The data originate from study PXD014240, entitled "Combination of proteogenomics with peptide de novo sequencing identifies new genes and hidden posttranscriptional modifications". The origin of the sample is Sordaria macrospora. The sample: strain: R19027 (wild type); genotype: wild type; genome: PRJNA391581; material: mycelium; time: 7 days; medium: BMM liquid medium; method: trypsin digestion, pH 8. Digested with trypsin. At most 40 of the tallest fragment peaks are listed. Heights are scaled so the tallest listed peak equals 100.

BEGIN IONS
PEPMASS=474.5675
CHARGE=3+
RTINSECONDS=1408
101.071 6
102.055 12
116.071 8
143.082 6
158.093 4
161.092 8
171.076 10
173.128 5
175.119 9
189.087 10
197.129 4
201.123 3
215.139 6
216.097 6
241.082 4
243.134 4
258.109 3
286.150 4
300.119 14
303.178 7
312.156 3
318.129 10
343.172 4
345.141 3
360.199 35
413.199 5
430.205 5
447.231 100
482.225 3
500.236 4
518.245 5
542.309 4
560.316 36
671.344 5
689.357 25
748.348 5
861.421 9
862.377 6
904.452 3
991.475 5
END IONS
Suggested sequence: STELSSQELSGGAR (99%)
Modifications: none
Calculated monoisotopic mass: 1420.6794 Da
Precursor mass error: +0.9 ppm
Cleavages seen: 10 of 13
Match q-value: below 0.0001
Protein: Vacuolar protein sorting-associated protein 1 (SMACR_04485, A0A8S8ZX08)
Protein positions: 377-390
Taxon: Sordaria macrospora
Peak labels: immonium Q (101.071), immonium E (102.055), y1-NH3 (158.093), a2 (161.092), b2-H2O (171.076), int LS-CO (173.128), y1 (175.119), b2 (189.087), int LS (201.123), int EL-CO (215.139), int SQ (216.097), int EL (243.134), int QE (258.109), y3-NH3 (286.150), b3-H2O (300.119), y3 (303.178), b3 (318.129), y4-NH3 (343.172), int SQE (345.141), y4 (360.199), b4-H2O (413.199), y5-NH3 (430.205), y5 (447.231), b5-H2O (500.236), b5 (518.245), y6-H2O (542.309), y6 (560.316), y7-H2O (671.344), y7 (689.357), b8 (862.377), y9 (904.452), y10 (991.475)